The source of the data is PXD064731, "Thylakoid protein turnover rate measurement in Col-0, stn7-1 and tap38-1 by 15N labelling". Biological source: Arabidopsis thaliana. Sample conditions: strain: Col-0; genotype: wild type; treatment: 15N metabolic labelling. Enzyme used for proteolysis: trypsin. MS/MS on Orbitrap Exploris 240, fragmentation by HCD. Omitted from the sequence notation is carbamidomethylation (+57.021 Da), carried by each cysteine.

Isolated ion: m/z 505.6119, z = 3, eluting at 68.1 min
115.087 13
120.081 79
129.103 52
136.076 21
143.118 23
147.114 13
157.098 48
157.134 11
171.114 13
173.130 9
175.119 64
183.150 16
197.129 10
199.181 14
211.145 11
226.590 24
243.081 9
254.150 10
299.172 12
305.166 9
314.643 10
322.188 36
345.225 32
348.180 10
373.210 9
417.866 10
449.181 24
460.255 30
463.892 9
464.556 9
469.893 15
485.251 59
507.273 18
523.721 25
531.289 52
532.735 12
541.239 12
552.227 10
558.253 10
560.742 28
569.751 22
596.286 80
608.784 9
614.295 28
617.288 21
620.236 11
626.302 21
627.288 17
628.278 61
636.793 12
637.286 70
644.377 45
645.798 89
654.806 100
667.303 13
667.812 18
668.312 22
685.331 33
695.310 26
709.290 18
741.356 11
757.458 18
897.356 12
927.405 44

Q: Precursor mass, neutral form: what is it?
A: It is 1513.814 Da, since (m/z − 1.00728) × 3 gives that value.

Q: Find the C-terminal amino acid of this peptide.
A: Arginine, R.

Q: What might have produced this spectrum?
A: SQDNISIIIADLGR [0.99]

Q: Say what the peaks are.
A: 175.12: y1, 345.23: y3, 460.26: y4, 531.29: y5, 558.25: b5, 644.38: y6, 757.46: y7

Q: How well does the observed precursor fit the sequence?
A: Calculated m/z: 505.6106; error: +2.5 ppm.